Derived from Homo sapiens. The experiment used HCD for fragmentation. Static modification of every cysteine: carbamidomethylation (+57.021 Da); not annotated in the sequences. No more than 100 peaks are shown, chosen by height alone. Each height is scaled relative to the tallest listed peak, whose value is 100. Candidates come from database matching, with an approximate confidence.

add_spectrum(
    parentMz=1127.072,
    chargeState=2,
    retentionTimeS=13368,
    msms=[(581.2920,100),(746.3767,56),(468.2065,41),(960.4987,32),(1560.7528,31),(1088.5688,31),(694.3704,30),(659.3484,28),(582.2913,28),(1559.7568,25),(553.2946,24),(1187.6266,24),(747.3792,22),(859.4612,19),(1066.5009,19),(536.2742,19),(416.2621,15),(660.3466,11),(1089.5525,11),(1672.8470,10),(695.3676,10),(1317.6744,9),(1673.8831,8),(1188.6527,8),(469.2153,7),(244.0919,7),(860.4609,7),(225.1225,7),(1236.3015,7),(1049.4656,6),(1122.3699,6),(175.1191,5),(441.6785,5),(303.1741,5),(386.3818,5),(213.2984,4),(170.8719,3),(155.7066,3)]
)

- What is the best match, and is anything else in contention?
  (-17.03)-QIENIIDQEVQTLSGGELQR (confidence 99%)

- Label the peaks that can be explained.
  175.1191 [y1 +R] | 303.1741 [y2 +Q] | 416.2621 [y3 +L] | 659.3484 [y6 +GGE] | 746.3767 [y7 +S] | 859.4612 [y8 +L] | 960.4987 [y9 +T] | 1088.5688 [y10 +Q] | 1187.6266 [y11 +V] | 1559.7568 [y14 +DQE] | 1672.8470 [y15 +I] | 225.1225 [b2 +(-17.03)-QI] | 468.2065 [b4 +EN] | 581.2920 [b5 +I] | 694.3704 [b6 +I] | 1066.5009 [b9 +DQE] | 536.2742 [y10-NH3^2] | 1049.4656 [b9-NH3] | 553.2946 [a5] | 244.0919 [internal EN] | 582.2913 [b5 iso1] | 660.3466 [y6 iso1] | 695.3676 [b6 iso1] | 747.3792 [y7 iso1] | 860.4609 [y8 iso1] | 1560.7528 [y14 iso1]